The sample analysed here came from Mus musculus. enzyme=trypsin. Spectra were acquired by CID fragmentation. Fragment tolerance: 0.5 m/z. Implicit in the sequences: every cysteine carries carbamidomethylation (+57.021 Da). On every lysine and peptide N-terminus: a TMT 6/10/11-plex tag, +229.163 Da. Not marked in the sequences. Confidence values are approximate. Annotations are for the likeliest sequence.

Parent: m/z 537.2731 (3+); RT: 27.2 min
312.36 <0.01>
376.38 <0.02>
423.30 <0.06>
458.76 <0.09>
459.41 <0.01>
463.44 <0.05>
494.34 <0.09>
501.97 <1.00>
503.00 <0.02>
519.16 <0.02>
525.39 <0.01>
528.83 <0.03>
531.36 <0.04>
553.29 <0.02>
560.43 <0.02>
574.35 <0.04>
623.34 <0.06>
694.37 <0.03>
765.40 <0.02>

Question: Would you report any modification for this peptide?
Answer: Negative.

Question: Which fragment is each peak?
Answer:
463.44: y2 +SK
623.34: y3 +C
694.37: y4 +A
765.40: y5 +A
553.29: b3 +EGH
423.30: b5++ +YE
458.76: b6++ +A
494.34: b7++ +A
574.35: b8++ +C
531.36: prec-H2O+++

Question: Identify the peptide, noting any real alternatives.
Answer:
#1 EGHYEAACSK, probability 0.99

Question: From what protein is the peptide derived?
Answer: Intraflagellar transport protein 70B (Ift70b, Q9CY00), residues 166 to 175; it is shared, with other genes numbering 2.

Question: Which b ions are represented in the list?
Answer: b3, b5, b6, b7 and b8.

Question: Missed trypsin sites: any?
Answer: Zero missed sites.

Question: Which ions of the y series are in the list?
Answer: y2, y3, y4 and y5.